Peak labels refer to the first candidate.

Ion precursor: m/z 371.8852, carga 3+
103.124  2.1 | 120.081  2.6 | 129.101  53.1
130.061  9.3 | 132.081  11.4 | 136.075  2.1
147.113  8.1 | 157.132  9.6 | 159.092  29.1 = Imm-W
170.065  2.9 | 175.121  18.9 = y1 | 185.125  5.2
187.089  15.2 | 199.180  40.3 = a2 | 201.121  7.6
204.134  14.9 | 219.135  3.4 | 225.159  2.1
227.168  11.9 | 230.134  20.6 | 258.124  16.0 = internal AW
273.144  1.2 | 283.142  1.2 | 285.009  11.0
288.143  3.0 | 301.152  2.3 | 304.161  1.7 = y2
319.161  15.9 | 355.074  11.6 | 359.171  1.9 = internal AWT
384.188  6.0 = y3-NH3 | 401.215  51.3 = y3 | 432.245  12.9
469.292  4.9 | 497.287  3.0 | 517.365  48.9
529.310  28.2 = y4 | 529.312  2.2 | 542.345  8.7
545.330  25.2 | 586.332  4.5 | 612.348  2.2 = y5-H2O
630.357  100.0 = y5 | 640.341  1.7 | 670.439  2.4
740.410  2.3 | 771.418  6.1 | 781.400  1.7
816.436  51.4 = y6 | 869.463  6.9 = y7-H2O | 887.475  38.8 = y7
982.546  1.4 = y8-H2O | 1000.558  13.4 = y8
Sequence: LLAWTKPER
Probability: 99%
Modified residues: none
Precursor mass error: -0.4 ppm
Explained intensity: 54%
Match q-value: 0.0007
Neutral mass: 1112.634 Da
Stretches of unproven order: none

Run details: Enzyme used for proteolysis: trypsin.